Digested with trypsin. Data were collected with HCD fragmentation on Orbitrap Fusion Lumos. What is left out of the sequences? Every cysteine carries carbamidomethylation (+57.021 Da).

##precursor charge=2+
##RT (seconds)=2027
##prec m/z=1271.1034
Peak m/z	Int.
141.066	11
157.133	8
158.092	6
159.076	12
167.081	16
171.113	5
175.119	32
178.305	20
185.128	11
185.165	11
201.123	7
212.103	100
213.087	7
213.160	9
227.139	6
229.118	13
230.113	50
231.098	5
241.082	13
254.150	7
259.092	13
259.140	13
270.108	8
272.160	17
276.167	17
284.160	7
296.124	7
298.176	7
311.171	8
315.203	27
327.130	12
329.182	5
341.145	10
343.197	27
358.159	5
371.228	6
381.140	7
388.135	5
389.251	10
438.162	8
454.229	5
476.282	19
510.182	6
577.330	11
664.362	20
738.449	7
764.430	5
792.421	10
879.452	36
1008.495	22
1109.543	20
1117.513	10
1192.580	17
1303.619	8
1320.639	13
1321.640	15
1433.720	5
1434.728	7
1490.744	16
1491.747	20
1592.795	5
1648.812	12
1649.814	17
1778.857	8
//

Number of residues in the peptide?
24 amino acid residues.

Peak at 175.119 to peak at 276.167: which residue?
The spacing comes out at 101.048. That corresponds to threonine (T), residue mass 101.048.

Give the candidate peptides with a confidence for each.
ASALVEEEGTGLQM[+15.9949]TESQSTSITR
Reliability: confident, 99%

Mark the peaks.
212.103 (b3-H2O), 230.113 (b3), 879.452 (y8), 175.119 (y1), 343.197 (b4), 315.203 (a4), 1008.495 (y9), 664.362 (y6), 1491.747 (y14-CH4SO+i), 1109.543 (y10), 476.282 (y4), 1192.580 (y11-CH4SO), 276.167 (y2), 272.160 (int. SAL), 1649.814 (y16-CH4SO+i), 1490.744 (y14-CH4SO), 1321.640 (y12-CH4SO+i), 259.092 (int. EE), 241.082 (int. EE-H2O), 259.140 (y2-NH3), 1320.639 (y12-CH4SO), 229.118 (int. VE), 1648.812 (y16-CH4SO), 159.076 (b2), 141.066 (b2-H2O), 185.128 (int. AL), 185.165 (int. LV-CO), 577.330 (y5), 792.421 (y7), 389.251 (y3), 213.160 (int. LV), 157.133 (int. AL-CO), 201.123 (int. SI), 254.150 (int. SAL-H2O), 213.087 (int. TE-H2O), 1434.728 (y13-CH4SO+i), 371.228 (int. SALV), 158.092 (y1-NH3), 1433.720 (y13-CH4SO), 171.113 (int. GL), 329.182 (int. GTGL), 388.135 (int. EEE), 231.098 (int. TE), 358.159 (int. VEE)

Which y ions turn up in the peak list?
y1, y2, y3, y4, y5, y6, y7, y8, y9 and y10.

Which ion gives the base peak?
Ion b3-H2O is the peak at m/z 212.103: the first 3 residues (ASA), charge 1+ after loss of water.

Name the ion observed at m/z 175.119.
The signal at m/z 175.119 is annotated y1: the last residue (R), charge 1+.

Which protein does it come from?
Alpha-2-macroglobulin (a2m, S6DEP8), residues 314 to 337.